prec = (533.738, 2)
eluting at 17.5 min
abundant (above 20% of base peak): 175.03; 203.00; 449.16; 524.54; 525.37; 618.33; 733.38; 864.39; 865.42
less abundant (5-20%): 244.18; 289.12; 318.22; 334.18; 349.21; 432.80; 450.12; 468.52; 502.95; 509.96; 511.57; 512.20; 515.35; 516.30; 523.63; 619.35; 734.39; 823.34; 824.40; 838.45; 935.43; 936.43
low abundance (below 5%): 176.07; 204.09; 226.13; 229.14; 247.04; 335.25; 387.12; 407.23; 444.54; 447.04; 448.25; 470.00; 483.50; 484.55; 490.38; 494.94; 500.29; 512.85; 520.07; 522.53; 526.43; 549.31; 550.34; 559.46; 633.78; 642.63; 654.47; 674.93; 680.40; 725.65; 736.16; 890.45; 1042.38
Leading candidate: MAMDPNYPK
Chance of being right: 0.99
Mods: none
Explained intensity: 69%
Cleavages seen: 6 of 8
Peaks accounted for: {"y7": 864.39, "y6": 733.38, "y5": 618.33, "b2": 203.00, "prec-H2O^2": 524.54, "y7 13C": 865.42, "b4": 449.16, "a2": 175.03, "y6 13C": 734.39, "y7^2": 432.80, "y8": 935.43, "y5 13C": 619.35, "b3": 334.18, "y2": 244.18, "b7": 823.34, "b4 13C": 450.12, "b7 13C": 824.40, "y2-H2O": 226.13, "y3": 407.23}

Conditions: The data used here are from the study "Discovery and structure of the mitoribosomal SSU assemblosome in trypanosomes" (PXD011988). The sample comes from Trypanosoma brucei brucei TREU927. Recorded for this sample: strain: TREU927; material: affinity-purified mitoribosomal small subunit assembly intermediate. Proteolysis: trypsin. The peptides were measured on LTQ Orbitrap Elite. MS2 resolution: low (0.5 m/z tolerance).